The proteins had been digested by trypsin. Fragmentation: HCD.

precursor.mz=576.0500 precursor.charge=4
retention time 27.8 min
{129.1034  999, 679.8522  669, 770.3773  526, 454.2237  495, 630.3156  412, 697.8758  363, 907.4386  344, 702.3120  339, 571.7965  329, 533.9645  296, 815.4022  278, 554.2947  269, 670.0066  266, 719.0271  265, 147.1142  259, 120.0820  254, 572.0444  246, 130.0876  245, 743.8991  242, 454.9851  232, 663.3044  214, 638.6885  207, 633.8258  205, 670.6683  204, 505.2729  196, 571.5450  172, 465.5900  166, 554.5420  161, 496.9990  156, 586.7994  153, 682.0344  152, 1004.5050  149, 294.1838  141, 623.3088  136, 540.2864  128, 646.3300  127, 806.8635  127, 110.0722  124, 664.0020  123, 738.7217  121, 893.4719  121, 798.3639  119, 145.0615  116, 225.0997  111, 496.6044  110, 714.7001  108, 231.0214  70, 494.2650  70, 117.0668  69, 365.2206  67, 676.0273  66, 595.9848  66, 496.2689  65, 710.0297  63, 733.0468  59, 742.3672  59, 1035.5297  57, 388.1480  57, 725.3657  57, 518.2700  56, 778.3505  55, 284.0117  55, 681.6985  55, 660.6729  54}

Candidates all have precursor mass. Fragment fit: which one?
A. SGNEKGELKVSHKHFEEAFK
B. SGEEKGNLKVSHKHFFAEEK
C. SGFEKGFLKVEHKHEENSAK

A, which is SGNEKGELKVSHKHFEEAFK.

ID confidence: 99%
Ion assignments:
immonium H	110.07
a2	117.07
immonium F	120.08
y1-H2O	129.10
y1-NH3	130.09
b2	145.06
y1	147.11
int. SH	225.10
y2	294.18
y3	365.22
b4	388.15
y7++	454.22
b13+++	465.59
y4	494.27
y12+++	496.27
y12+++ M+1	496.60
y8++	518.27
y13+++	533.96
y19++++	554.29
y19++++ M+1	554.54
parent-H2O++++	571.55
parent-NH3++++	571.80
parent-NH3++++ M+1	572.04
y9++	586.80
y15+++	595.98
y5	623.31
y10++	630.32
b12++	633.83
y16+++	638.69
b17+++	646.33
b18+++	670.01
y11++	679.85
y17+++	681.70
b13++	697.88
b7	702.31
b19+++	719.03
y19+++	738.72
y12++	743.90
y6	770.38
b8-NH3	798.36
b8	815.40
y15++	893.47
y7	907.44
b18++	1004.51
y8	1035.53